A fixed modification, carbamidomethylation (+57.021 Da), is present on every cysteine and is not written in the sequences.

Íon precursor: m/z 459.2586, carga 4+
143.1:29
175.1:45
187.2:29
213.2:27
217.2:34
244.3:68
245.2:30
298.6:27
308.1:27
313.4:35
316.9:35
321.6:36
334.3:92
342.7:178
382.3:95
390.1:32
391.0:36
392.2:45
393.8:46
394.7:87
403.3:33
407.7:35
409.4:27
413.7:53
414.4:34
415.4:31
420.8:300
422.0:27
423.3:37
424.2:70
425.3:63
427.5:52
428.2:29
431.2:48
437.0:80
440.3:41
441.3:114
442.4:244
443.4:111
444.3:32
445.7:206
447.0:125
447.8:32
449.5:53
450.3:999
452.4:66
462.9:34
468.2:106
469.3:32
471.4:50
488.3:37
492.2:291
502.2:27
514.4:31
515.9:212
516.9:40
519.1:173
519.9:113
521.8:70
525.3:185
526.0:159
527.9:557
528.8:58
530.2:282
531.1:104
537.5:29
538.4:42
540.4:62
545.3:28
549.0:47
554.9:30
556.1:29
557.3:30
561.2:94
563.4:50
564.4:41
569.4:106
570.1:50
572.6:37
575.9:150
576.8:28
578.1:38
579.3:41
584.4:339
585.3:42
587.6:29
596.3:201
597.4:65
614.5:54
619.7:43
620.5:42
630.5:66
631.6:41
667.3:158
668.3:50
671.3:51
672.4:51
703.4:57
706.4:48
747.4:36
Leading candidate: KLREDIDALLAQSHPK - 0.99
PTMs: none
Elemental formula: C80H136N24O25
Calculated monoisotopic mass: 1833.0108 Da
Intensity explained: 31%
Bond coverage: 6 of 15
Measured neutral mass: 1833.005 Da
Stretches of unproven order: K1-E4, D5-L9, S13-H14, P15-K16
Assigned peaks:
244.3	y2
468.2	y4
596.3	y5
667.3	y6
334.3	y6^2+
437.0	y12^3+
527.9	b9^2+
584.4	b10^2+
450.3	y4-18 or b12-18^3+
469.3	y4 iso1
597.4	y5 iso1
668.3	y6 iso1

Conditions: Sample origin: Magallana gigas. The peptides result from digestion with trypsin. The fragment scans are low resolution (about ±0.5 m/z).